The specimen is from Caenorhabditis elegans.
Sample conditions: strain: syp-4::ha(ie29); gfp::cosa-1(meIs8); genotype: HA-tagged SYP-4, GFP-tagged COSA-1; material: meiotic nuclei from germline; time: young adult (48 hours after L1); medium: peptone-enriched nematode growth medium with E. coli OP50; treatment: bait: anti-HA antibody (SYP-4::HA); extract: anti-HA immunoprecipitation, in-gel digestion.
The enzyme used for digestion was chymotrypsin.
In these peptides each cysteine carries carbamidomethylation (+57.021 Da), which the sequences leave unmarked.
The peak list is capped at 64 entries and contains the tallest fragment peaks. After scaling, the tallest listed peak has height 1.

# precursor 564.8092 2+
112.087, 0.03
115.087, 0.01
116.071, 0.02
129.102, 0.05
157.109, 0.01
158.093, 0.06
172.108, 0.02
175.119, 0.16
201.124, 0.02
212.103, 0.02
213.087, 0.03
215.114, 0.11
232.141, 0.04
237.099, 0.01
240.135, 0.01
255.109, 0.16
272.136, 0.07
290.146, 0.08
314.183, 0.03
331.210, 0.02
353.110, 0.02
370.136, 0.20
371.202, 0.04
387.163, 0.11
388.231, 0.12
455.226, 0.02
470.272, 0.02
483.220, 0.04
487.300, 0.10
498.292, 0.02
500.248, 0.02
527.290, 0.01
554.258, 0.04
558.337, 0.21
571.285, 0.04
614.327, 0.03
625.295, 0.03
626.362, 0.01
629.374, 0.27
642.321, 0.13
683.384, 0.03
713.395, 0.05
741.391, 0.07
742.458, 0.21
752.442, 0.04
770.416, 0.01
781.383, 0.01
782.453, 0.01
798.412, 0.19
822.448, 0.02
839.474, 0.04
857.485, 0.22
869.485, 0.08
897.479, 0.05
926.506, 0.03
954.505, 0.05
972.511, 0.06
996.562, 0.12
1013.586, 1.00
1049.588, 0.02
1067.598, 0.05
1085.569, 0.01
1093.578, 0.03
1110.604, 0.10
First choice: DRDLAAVGVGR
ID confidence: confident
Next best: n/a
Molecular formula: C46H81N17O16
Monoisotopic mass: 1127.6047 Da
Mass error: -0.8 ppm
Bond coverage: 10 of 10
From protein: Cytochrome b-c1 complex subunit 1, mitochondrial (ucr-1, P98080)
Location: 442-452
Species: Caenorhabditis elegans
Observed mass: 1127.604 Da
Specificity: one end was not made by the enzyme
Order not shown by the fragments: none
Fragment ions: 112.09 -> imm R-NH3, 157.11 -> y1-H2O, 158.09 -> y1-NH3, 175.12 -> y1, 215.11 -> y2-NH3, 232.14 -> y2, 255.11 -> b2-NH3, 272.14 -> b2, 314.18 -> y3-NH3, 331.21 -> y3, 370.14 -> b3-NH3, 371.20 -> b7(2+), 387.16 -> b3, 388.23 -> y4, 470.27 -> y5-NH3, 483.22 -> b4-NH3, 487.30 -> y5, 498.29 -> y10-H2O(2+), 500.25 -> b4, 554.26 -> b5-NH3, 558.34 -> y6, 571.29 -> b5, 614.33 -> a6, 625.30 -> b6-NH3, 629.37 -> y7, 642.32 -> b6, 713.40 -> a7, 741.39 -> b7, 742.46 -> y8, 770.42 -> a8, 781.38 -> b8-NH3, 798.41 -> b8, 839.47 -> y9-H2O, 857.49 -> y9, 869.49 -> a9, 897.48 -> b9, 926.51 -> a10, 954.51 -> b10, 996.56 -> y10-NH3, 1013.59 -> y10